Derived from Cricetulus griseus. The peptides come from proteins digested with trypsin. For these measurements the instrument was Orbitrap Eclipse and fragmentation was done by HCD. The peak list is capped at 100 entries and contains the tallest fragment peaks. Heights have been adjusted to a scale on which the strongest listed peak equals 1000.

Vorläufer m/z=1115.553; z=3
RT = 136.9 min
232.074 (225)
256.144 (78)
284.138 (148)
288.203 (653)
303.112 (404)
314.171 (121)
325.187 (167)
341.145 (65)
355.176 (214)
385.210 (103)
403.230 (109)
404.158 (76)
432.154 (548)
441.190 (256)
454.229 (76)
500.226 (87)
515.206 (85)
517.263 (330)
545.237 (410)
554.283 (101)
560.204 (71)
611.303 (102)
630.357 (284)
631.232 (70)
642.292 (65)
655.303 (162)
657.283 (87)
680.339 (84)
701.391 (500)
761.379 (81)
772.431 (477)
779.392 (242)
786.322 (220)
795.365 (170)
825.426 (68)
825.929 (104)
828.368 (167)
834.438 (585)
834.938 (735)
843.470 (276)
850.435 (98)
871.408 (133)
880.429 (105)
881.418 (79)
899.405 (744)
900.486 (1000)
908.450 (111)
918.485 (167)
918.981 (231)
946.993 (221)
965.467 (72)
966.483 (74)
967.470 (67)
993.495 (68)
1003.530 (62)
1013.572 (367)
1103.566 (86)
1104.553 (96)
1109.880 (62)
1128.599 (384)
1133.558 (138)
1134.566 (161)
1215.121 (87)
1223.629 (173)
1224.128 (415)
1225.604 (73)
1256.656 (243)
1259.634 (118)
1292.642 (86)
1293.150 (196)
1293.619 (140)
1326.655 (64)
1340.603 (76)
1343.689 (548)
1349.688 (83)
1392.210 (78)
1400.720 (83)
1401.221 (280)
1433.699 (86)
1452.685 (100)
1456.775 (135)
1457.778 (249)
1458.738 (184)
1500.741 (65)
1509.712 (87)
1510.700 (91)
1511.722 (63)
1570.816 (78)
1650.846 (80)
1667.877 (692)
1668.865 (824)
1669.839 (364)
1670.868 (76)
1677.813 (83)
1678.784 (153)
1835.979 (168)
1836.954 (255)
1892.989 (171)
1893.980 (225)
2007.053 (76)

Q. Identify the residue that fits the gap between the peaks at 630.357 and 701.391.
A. gap=71.034; residue=alanine (A); residue mass=71.037

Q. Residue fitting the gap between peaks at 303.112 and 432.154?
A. The separation is 129.042, consistent with glutamate (E) at residue mass 129.043.

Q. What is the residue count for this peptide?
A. It has 32 residues.

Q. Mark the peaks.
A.
288.203	y2 +LR
403.230	y3 +D
630.357	y5 +LN
701.391	y6 +A
772.431	y7 +A
843.470	y8 +A
900.486	y9 +G
1013.572	y10 +L
1128.599	y11 +D
1256.656	y12 +Q
1343.689	y13 +S
1456.775	y14 +L
1570.816	y15 +N
1667.877	y16 +P
834.438	y16^2
1835.979	y18 +PA
918.485	y18^2
1892.989	y19 +G
946.993	y19^2
1003.530	y20^2 +L
1223.629	y24^2
1400.720	y27^2 +PWA
232.074	b2 +C[Carbamidomethyl]A
303.112	b3 +A
432.154	b4 +E
545.237	b5 +L
642.292	b6 +P
828.368	b7 +W
899.405	b8 +A
1452.685	b13
1509.712	b14 +G
1326.655	y13-NH3
1650.846	y16-NH3
825.426	y16-H2O^2
825.929	y16-NH3^2
1215.121	y24-NH3^2
1392.210	y27-NH3^2
404.158	a4
871.408	a8
1109.880	parent-NH3^3
256.144	internal-PW-CO
284.138	internal-PW
314.171	internal-AEL
325.187	internal-PNL
355.176	internal-PWA
385.210	internal-AAEL
554.283	internal-PDLDL
611.303	internal-PDLDLG
655.303	internal-PNLSQD
680.339	internal-PWAPDL
834.938	y16^2+i
918.981	y18^2+i
1224.128	y24^2+i
1893.980	y19+i

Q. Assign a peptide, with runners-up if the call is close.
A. C[Carbamidomethyl]AAELPWAPDLDLGPAPNLSQDLGAAALNDLR
ID confidence: 99%

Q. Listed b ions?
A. b2, b3, b4, b5, b6, b7, b8, b13 and b14.